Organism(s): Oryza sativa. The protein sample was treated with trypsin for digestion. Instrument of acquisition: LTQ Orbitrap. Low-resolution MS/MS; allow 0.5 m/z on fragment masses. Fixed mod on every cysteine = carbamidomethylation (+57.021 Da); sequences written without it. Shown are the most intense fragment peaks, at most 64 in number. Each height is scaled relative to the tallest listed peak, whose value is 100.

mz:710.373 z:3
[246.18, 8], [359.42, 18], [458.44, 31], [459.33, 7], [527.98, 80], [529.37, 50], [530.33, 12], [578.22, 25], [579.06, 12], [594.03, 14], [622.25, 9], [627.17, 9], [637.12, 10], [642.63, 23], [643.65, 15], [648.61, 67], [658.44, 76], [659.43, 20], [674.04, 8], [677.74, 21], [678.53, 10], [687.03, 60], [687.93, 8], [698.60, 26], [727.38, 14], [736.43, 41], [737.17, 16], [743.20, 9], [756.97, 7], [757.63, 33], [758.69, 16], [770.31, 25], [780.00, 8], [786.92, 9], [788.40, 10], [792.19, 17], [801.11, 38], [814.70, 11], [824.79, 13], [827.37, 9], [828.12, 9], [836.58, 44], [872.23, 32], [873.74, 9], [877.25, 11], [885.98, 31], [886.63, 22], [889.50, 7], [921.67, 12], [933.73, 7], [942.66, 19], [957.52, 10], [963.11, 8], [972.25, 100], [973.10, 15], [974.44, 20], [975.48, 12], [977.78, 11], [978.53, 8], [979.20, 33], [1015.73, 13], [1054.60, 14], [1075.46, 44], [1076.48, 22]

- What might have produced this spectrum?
  VSPNYHLYTPAEVEAVIAR (almost certain, 99%)

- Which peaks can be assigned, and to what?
    246.18 y2
  359.42 y3
  458.44 y4
  529.37 y5
  658.44 y6
  757.63 y7
  886.63 y8
  1054.60 y10
  527.98 y10^2
  972.25 y17^2
  648.61 y17^3
  1015.73 y18^2
  698.60 b6
  974.44 b8
  1075.46 b9
  622.25 b11^2
  687.03 b12^2
  736.43 b13^2
  801.11 b14^2
  836.58 b15^2
  885.98 b16^2
  942.66 b17^2
  963.11 y17-H2O^2
  792.19 b14-H2O^2
  877.25 b16-H2O^2
  933.73 b17-H2O^2
  957.52 y9 or b8-NH3
  459.33 y4 isotope
  530.33 y5 isotope
  659.43 y6 isotope
  758.69 y7 isotope
  975.48 b8 isotope
  1076.48 b9 isotope

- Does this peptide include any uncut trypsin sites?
  Missed sites: 0.

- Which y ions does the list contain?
  y2, y3, y4, y5, y6, y7, y8, y10, y17 and y18.

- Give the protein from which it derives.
  Proteasome subunit alpha type-5 (PAE1, Q9LSU1), residues 218 to 236.